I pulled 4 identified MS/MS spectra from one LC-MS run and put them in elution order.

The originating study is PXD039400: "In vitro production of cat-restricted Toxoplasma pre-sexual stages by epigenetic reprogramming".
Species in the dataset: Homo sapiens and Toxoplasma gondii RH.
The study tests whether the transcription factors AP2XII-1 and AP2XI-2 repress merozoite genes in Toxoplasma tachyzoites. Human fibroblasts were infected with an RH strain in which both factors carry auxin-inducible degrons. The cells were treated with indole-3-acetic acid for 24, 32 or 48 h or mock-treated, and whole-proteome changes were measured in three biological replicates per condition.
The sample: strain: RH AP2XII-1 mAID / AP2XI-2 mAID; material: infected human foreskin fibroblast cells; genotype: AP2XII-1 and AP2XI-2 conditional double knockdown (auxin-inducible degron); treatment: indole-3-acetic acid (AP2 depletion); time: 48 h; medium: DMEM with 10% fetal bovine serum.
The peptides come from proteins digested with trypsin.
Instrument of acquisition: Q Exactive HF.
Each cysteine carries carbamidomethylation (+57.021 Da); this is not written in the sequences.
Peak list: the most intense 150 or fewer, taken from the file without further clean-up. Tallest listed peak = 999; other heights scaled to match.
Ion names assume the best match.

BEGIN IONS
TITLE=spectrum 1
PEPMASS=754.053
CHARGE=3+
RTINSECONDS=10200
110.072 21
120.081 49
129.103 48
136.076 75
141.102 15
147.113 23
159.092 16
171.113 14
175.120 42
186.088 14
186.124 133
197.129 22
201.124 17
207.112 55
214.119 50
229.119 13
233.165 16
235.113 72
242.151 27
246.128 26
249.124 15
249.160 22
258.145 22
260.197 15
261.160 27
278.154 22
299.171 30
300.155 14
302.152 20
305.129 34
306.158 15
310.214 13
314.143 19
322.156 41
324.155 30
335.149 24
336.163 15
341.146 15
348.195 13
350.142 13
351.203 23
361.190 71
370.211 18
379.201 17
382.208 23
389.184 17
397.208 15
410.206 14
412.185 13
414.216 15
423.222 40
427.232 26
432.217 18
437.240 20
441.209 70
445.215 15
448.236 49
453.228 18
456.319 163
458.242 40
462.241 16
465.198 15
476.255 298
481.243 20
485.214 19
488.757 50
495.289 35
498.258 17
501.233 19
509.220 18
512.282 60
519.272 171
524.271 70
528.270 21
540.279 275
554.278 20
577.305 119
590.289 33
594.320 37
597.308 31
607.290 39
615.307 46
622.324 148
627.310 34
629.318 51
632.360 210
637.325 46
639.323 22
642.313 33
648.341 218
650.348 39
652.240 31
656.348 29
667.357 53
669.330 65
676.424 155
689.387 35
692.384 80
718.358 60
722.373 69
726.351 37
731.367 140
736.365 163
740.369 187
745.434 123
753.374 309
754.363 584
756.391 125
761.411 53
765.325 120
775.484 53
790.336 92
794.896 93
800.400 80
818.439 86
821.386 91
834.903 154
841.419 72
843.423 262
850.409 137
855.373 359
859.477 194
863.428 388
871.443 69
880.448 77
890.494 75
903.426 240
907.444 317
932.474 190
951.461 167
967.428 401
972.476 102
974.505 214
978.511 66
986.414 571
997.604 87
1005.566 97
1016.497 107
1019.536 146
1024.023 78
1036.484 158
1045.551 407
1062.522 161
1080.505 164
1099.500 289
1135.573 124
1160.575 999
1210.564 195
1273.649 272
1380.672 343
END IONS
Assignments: y_13 at 1380.672; y_4 at 476.255; y_16^2 at 843.423; y_6 at 648.341; y_16-NH3^2 at 834.903; a_2 at 186.124; y_5 at 577.305; y_15^2 at 794.896; y_8 at 818.439; y_19^2 at 1024.023; b_3 at 361.190; b_2 at 214.119; imm. F at 120.081; y_1-H2O at 129.103; y_4-H2O at 458.242; internal GLA at 242.151; y_1 at 147.113; y_2 at 278.154; imm. H at 110.072; internal PHAFT at 554.278; internal PHAF at 453.228; y_3 at 379.201; internal PHA at 306.158; internal TPT at 300.155
Top candidate: NVFLTPHAFTAENGLATPTMK (99%)
Mods: none
Chemical formula: C102H158N26O30S
Backbone bonds with an ion: 12 of 20
Protein's organism: Toxoplasma gondii

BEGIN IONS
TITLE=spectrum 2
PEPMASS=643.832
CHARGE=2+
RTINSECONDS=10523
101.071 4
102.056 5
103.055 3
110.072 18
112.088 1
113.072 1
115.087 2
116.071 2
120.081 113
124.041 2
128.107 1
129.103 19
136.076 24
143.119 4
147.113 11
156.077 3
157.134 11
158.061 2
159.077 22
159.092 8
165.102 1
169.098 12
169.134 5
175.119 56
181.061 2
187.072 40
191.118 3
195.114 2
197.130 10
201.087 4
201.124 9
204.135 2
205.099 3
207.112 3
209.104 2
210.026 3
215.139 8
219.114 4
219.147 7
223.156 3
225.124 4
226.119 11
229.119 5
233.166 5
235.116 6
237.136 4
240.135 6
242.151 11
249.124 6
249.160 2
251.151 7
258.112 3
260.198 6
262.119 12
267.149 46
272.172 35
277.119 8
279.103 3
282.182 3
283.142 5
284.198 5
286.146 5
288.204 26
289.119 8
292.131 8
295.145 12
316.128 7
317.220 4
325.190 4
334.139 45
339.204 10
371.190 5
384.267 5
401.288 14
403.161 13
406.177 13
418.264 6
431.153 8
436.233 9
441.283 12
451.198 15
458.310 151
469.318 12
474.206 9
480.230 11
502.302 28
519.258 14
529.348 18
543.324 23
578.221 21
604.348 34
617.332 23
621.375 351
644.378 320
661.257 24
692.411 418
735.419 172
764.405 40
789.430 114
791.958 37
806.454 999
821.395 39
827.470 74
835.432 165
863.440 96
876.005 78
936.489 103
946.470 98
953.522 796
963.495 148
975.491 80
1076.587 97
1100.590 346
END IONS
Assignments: y_7 at 806.454; y_8 at 953.522; y_6 at 692.411; y_5 at 621.375; y_9 at 1100.590; y_4 at 458.310; y_7-NH3 at 789.430; imm. F at 120.081; y_8-NH3 at 936.489; y_1 at 175.119; internal FF-CO at 267.149; b_3 at 334.139; b_2 at 187.072; y_5-NH3 at 604.348; y_2 at 288.204; imm. Y at 136.076; a_2 at 159.077; b_5-NH3 at 578.221; y_3 at 401.288; internal FN at 262.119; y_4-NH3 at 441.283; internal FF at 295.145; internal EF at 277.119; internal AYG at 292.131; b_3-H2O at 316.128; internal EF-CO at 249.124; internal GII at 284.198; imm. E at 102.056; imm. R-NH3 at 112.088
Top candidate: GEFFNAYGIIR (99%)
Mods: none
Chemical formula: C61H87N15O16
Backbone bonds with an ion: 9 of 10
Protein's organism: Toxoplasma gondii

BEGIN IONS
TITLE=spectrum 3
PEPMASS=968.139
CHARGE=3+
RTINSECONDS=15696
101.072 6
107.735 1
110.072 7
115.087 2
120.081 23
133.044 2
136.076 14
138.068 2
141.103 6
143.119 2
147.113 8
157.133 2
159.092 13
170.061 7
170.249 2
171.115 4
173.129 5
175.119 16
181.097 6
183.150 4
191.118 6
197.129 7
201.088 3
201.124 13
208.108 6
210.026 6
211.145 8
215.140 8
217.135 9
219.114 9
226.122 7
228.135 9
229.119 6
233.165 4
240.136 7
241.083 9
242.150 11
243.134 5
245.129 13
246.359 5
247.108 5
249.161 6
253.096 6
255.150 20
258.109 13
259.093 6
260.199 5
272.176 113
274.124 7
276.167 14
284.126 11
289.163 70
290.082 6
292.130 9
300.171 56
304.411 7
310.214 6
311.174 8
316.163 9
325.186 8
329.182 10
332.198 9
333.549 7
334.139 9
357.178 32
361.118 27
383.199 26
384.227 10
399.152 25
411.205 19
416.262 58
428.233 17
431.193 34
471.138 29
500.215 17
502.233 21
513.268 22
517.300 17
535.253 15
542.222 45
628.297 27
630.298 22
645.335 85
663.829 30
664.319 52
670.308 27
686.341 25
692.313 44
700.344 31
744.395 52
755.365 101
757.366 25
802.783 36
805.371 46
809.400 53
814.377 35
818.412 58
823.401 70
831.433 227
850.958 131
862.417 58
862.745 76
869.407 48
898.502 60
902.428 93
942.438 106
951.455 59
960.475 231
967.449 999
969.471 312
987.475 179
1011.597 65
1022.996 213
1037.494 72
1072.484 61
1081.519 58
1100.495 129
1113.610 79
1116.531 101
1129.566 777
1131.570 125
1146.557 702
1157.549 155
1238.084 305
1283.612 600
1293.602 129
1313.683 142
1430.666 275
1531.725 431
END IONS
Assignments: y_10 at 1146.557; y_11 at 1283.612; y_13 at 1531.725; y_23^2 at 1238.084; y_12 at 1430.666; y_9 at 960.475; y_8 at 831.433; y_19^2 at 1022.996; y_18^2 at 987.475; y_24-NH3^2 at 1293.602; a_2 at 272.176; y_6 at 645.335; y_3 at 416.262; b_2 at 300.171; y_7 at 744.395; internal PFAD at 431.193; internal DLQ at 357.178; y_6-NH3 at 628.297; y_13-H2O^2 at 757.366; imm. F at 120.081; internal WESV at 502.233; b_3-NH3 at 411.205; b_3 at 428.233; y_1 at 175.119; internal ADA at 258.109; imm. W at 159.092; internal PF at 245.129; internal SI at 201.124; internal IQ at 242.150; internal PFA at 316.163; internal FAD at 334.139; internal FA at 219.114; internal PF-CO at 217.135; internal IT at 215.140; internal IT-H2O at 197.129; imm. H at 110.072; imm. Q at 101.072; internal DL at 229.119; internal FA-CO at 191.118; internal SI-CO at 173.129
Top candidate: WIQPFADAGANSITFHWESVGGDLQR (99%)
Mods: none
Chemical formula: C132H188N36O39
Backbone bonds with an ion: 14 of 25

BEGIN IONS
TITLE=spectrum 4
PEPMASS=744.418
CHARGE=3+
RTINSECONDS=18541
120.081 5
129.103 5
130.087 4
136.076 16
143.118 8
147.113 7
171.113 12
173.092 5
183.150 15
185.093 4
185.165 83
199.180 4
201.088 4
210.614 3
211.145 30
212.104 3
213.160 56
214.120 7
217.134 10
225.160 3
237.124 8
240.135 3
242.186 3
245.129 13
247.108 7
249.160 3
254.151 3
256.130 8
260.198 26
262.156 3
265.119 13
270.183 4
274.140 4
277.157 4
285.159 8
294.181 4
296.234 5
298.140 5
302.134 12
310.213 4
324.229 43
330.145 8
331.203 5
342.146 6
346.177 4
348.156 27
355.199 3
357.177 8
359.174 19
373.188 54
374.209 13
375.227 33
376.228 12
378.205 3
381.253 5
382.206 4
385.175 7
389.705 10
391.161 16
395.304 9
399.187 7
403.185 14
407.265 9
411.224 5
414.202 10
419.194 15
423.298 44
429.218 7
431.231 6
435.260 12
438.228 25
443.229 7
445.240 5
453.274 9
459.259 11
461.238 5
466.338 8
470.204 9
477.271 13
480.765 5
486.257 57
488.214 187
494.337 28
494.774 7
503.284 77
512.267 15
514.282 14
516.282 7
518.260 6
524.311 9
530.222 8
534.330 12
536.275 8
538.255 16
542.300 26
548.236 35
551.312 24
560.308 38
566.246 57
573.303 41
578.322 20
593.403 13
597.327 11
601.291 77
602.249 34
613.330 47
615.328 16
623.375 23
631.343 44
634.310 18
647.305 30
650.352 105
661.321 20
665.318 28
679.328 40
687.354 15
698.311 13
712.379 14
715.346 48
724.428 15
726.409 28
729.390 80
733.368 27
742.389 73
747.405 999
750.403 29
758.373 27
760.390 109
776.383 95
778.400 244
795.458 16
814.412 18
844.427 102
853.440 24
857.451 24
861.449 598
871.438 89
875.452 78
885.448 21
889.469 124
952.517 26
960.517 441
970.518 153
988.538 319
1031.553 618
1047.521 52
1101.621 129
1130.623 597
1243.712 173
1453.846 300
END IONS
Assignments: y_6 at 747.405; y_9 at 1031.553; y_7 at 861.449; y_10 at 1130.623; y_8 at 960.517; b_9 at 988.538; y_13 at 1453.846; b_7 at 778.400; internal PFQD at 488.214; y_11 at 1243.712; b_9-H2O at 970.518; b_10 at 1101.621; b_7-H2O at 760.390; y_5 at 650.352; y_7-NH3 at 844.427; a_2 at 185.165; y_6-H2O at 729.390; b_8 at 875.452; y_4 at 503.284; y_4-NH3 at 486.257; b_2 at 213.160; internal PFQ at 373.188; b_6-H2O at 631.343; internal PLIV at 423.298; internal PLI at 324.229; b_5-H2O at 560.308; y_3 at 375.227; internal PL at 211.145; a_7 at 750.403; internal PLIVA at 494.337; y_2 at 260.198; b_5 at 578.322; internal NPF at 359.174; internal FQD at 391.161; imm. Y at 136.076; internal PL-CO at 183.150; internal TTAE at 403.185; b_4 at 477.271; y_6^2 at 374.209; internal PF at 245.129; internal PLIVAV at 593.403; internal YT at 265.119; y_3 iso1 at 376.228; internal VA at 171.113; internal TAE at 302.134; b_4-H2O at 459.259; internal PF-CO at 217.134; internal EPLI at 453.274; internal YT-CO at 237.124; internal QDL at 357.177; internal TTA-H2O at 256.130; internal VA-CO at 143.118; internal AVN at 285.159; internal VN at 214.120; y_9^2 at 516.282; internal TAEP at 399.187; internal YT-H2O at 247.108; y_1 at 147.113; y_7^2 at 431.231; imm. F at 120.081; internal AEP at 298.140; internal AEPL at 411.224; y_1-H2O at 129.103; internal TA at 173.092; y_8^2 at 480.765; internal AVNP at 382.206; internal TTA at 274.140; internal AE at 201.088; internal IY at 277.157; internal VAV at 270.183; y_1-NH3 at 130.087; internal IYT at 378.205; internal NP at 212.104; internal IY-CO at 249.160; y_2-H2O at 242.186
Top candidate: VIYTTAEPLIVAVNPFQDLK (99%)
Mods: none
Chemical formula: C105H167N23O30
Backbone bonds with an ion: 16 of 19
Protein's organism: Toxoplasma gondii